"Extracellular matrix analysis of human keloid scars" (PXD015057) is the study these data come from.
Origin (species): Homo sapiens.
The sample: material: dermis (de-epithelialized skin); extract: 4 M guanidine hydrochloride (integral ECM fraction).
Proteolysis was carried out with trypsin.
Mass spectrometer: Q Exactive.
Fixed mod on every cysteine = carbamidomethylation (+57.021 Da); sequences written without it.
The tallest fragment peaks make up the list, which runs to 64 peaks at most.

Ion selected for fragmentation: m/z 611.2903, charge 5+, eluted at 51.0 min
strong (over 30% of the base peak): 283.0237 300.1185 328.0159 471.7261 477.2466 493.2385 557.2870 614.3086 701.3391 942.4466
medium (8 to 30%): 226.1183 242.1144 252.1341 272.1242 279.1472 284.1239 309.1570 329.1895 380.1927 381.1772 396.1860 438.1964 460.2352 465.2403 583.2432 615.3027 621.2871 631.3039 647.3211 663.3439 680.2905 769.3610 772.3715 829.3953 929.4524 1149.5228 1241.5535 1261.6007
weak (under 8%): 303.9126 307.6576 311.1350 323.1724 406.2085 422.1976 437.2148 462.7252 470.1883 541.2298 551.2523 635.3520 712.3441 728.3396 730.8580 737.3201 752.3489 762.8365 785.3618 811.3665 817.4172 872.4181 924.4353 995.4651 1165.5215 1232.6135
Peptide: GLP(+15.99)GPPGAPGPQGFQGPPGEP(+15.99)GEP(+15.99)GASGPMGPR (less likely); or GLPGPP(+15.99)GAPGPQGFQGPPGEP(+15.99)GEP(+15.99)GASGPMGPR (less likely)
Observed mass: 3051.415 Da
Marked peaks for the leading candidate: 329.1895 (y3); 460.2352 (y4); 557.2870 (y5); 279.1472 (y5^2); 614.3086 (y6); 307.6576 (y6^2); 701.3391 (y7); 772.3715 (y8); 829.3953 (y9); 942.4466 (y10); 471.7261 (y10^2); 1241.5535 (y13); 621.2871 (y13^2); 762.8365 (y16^2); 811.3665 (y17^2); 663.3439 (b8); 817.4172 (b10); 924.4353 (y10-H2O); 462.7252 (y10-H2O^2); 323.1724 (b4-H2O); 635.3520 (a8); 226.1183 (internal-PGA); 242.1144 (internal-P(+15.99)GA); 252.1341 (internal-GPP); 284.1239 (internal-PGE); 300.1185 (internal-GEP(+15.99)); 309.1570 (internal-GPPG); 380.1927 (internal-PGPQ); 381.1772 (internal-PPGE); 437.2148 (internal-PGPQG); 470.1883 (internal-P(+15.99)GEP(+15.99)G); 477.2466 (internal-PPGAPG); 493.2385 (internal-P(+15.99)GPPGA)